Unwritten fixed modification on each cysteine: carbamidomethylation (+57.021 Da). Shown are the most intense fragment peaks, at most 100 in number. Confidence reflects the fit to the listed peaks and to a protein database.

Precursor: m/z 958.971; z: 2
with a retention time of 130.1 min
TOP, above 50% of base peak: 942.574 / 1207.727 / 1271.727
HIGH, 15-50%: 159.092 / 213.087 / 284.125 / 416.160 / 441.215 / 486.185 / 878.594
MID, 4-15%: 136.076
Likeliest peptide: SDPDACPTMPLLAM[Oxidation]LLR (60%)
Measured neutral mass: 1915.927 Da
Labelled peaks: y11-64 = 1207.727, y11 = 1271.727, y8 = 942.574, b5 = 486.185, internal PDA = 284.125, internal DP = 213.087

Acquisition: Species sampled: Homo sapiens. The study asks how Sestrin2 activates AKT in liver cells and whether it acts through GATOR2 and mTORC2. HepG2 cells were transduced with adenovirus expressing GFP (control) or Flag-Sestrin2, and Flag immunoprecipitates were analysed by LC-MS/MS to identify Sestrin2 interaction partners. Experimental condition: strain: HepG2; material: cell lysate; extract: anti-Flag pull-down; time: 24 h after adenovirus. The proteins had been digested by trypsin. Fragment spectra were generated by HCD and measured on Orbitrap Fusion.